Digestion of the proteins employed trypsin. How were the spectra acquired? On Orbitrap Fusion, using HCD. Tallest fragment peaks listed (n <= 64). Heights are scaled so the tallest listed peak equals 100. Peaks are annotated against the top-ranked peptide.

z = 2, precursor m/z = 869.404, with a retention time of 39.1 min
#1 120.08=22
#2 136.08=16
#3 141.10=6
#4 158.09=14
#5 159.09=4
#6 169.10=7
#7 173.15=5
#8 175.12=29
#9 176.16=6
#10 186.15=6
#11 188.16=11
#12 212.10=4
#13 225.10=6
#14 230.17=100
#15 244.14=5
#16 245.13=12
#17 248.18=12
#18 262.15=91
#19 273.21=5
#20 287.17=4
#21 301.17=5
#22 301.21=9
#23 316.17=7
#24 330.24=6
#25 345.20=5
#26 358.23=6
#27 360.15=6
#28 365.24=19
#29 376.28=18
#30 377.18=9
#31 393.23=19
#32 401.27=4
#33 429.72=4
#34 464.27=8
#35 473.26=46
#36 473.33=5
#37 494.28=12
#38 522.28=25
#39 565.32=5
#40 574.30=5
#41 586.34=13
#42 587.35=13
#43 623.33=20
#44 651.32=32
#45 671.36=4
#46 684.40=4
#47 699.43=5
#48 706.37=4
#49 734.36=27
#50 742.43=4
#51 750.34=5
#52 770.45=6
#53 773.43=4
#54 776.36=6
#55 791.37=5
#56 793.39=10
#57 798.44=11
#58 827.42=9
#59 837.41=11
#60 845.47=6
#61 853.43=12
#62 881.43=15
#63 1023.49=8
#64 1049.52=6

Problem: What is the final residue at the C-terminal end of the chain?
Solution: The residue is arginine (R).

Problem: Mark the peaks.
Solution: imm. F (120.08), imm. Y (136.08), internal PA-CO (141.10), y1-NH3 (158.09), internal PA (169.10), y1 (175.12), whole tag (230.17), y2-H2O (244.14), y2-NH3 (245.13), y2 (262.15), internal FPA (316.17), y3-NH3 (360.15), a1 (365.24), y3 (377.18), b1 (393.23), a2 (494.28), b2 (522.28), a3 (623.33), b3 (651.32), b4-CH4SO (734.36), y7-NH3 (776.36), y7 (793.39), precursor-CH4SO^2 (837.41), b5-CH4SO (881.43), y9-CH4SO (1023.49), b7-CH4SO (1049.52)

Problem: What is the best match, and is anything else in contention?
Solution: [TMT6plex]-YEEM[Oxidation]FPAFTDSR
Estimated confidence: very strong, 99%

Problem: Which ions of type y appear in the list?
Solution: y1, y2, y3 and y7.

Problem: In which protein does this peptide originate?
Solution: Beta-soluble NSF attachment protein (Napb, P85969), residues 227 to 238.